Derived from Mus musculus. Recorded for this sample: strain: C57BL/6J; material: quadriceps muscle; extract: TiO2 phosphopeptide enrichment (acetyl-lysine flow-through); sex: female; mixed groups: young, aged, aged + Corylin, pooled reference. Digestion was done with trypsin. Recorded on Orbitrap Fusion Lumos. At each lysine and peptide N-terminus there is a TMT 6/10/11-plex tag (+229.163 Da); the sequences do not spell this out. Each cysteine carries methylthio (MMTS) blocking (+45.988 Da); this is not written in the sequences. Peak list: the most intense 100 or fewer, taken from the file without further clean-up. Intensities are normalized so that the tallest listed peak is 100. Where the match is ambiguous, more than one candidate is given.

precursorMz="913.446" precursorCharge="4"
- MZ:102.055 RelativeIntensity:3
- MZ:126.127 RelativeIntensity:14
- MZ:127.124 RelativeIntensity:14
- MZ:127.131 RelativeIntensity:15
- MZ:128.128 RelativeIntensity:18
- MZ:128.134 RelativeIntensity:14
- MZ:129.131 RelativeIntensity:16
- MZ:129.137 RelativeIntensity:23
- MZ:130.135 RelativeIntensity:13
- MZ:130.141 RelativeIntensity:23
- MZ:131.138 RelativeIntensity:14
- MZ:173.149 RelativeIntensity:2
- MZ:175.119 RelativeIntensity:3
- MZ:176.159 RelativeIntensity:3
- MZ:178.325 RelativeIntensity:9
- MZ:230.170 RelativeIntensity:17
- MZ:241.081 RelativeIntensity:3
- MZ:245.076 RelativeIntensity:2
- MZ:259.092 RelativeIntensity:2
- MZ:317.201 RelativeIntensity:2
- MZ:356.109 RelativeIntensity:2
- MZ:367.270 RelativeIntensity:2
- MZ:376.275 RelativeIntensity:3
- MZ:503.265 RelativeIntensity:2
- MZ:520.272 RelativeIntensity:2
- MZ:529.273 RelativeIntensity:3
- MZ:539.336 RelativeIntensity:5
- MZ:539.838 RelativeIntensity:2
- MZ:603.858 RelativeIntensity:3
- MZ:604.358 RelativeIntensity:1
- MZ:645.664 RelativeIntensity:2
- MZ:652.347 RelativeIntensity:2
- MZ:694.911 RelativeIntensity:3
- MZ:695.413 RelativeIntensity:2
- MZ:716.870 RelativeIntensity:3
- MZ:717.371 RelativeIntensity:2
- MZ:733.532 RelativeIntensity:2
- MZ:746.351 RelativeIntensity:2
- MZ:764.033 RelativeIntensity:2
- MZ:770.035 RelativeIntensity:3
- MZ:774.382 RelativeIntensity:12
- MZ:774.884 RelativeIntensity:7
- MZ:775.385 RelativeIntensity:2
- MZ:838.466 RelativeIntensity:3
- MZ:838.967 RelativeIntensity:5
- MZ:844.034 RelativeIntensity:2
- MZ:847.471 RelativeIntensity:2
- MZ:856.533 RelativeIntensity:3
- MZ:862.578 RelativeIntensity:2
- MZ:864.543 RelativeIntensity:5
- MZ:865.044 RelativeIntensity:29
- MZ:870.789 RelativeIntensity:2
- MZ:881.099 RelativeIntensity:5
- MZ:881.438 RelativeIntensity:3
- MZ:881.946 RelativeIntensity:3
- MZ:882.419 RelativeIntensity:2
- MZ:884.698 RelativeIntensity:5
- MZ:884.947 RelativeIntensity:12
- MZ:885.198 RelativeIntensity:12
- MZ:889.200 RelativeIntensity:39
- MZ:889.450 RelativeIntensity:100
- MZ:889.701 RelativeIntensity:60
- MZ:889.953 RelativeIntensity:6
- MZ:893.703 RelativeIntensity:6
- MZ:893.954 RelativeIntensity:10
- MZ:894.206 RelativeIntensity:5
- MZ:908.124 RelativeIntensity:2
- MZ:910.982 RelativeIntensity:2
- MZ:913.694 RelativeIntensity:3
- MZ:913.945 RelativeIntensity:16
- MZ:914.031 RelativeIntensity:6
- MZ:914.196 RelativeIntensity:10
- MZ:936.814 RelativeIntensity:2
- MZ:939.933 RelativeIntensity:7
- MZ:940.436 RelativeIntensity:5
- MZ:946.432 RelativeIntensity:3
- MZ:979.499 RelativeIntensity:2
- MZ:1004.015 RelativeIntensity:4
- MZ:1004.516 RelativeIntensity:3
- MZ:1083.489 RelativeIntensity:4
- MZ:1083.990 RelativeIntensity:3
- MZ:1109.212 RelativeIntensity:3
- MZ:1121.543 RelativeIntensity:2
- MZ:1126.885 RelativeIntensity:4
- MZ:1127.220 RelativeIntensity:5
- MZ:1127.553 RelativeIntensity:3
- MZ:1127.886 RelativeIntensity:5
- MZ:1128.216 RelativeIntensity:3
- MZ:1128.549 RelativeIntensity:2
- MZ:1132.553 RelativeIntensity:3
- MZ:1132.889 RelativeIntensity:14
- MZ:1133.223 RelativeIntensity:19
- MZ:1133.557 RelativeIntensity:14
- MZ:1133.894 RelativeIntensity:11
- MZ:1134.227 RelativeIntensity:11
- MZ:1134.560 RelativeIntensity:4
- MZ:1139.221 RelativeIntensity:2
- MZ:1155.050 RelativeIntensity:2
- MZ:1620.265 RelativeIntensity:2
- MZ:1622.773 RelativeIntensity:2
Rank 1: SGENEAQKEDSEDTGELS[Phospho]ESQEKK, 85%
Monoisotopic mass: 3649.7655 Da
Share of listed intensity explained: 30%
Bonds covered: 8 of 23
Stretches of unproven order: G2-E3, N4-E5, A6-S18, S20-Q21
Marked peaks: imm(E) at 102.055, reporter ion at 126.127, reporter ion at 127.124, reporter ion at 127.131, reporter ion at 128.128, reporter ion at 128.134, reporter ion at 129.131, reporter ion at 129.137, reporter ion at 130.135, reporter ion at 130.141, reporter ion at 131.138, cleaved tag at 230.170, b1 at 317.201, y2++ at 367.270, y1 at 376.275, b3 at 503.265, y5++ at 539.336, y5++ 13C at 539.838, y6++ at 603.858, y6++ 13C at 604.358, y8-H3PO4++ at 694.911, y8-H3PO4++ 13C at 695.413, y2 at 733.532, b5 at 746.351, y11-H3PO4++ at 838.466, y11-H3PO4++ 13C at 838.967, y3 at 862.578, y14-H3PO4++ at 1004.015, y14-H3PO4++ 13C at 1004.516